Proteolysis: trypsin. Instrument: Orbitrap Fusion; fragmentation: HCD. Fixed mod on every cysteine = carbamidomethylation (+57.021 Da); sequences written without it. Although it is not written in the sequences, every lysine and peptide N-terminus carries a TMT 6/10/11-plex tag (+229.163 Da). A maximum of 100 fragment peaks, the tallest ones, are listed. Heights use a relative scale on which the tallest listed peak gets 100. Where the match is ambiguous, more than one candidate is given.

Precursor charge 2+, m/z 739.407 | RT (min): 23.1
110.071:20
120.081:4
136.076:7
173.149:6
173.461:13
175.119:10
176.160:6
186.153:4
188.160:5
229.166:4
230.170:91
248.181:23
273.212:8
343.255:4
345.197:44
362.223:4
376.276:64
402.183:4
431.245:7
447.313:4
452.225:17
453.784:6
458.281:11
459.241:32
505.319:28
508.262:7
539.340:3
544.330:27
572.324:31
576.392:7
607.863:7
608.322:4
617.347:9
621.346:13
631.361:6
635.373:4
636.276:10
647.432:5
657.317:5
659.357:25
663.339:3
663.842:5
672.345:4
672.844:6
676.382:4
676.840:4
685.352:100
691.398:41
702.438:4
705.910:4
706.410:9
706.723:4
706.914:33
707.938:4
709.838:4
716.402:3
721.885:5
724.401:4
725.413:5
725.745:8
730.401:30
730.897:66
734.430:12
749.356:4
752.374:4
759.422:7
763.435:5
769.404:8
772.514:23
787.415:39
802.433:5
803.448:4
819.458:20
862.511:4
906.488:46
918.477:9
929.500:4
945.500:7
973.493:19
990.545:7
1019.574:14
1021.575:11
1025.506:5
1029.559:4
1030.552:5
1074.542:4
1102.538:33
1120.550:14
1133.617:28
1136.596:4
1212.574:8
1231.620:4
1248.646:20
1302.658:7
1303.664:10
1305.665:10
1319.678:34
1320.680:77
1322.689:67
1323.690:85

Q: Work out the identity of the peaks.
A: 376.276 [y(1)] | 505.319 [y(2)] | 691.398 [y(3)] | 819.458 [y(4)] | 906.488 [y(5)] | 1019.574 [y(6)] | 1133.617 [y(7)] | 345.197 [b(1)] | 459.241 [b(2)] | 572.324 [b(3)] | 659.357 [b(4)] | 787.415 [b(5)] | 973.493 [b(6)] | 1102.538 [b(7)] | 802.433 [y(4)-NH3] | 769.404 [b(5)-H2O] | 431.245 [a(2)] | 544.330 [a(3)] | 631.361 [a(4)] | 759.422 [a(5)] | 945.500 [a(6)] | 1074.542 [a(7)] | 730.401 [p-H2O²⁺] | 730.897 [p-NH3²⁺] | 230.170 [cleaved tag]

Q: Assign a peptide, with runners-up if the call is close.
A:
* DNLSQWEK: very strong, 99%

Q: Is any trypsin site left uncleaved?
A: The peptide contains none.

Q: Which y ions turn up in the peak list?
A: y1, y2, y3, y4, y5, y6 and y7.

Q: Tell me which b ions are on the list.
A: b1, b2, b3, b4, b5, b6 and b7.

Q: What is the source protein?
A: cAMP and cAMP-inhibited cGMP 3',5'-cyclic phosphodiesterase 10A (PDE10A, Q9Y233), residues 1023 to 1030.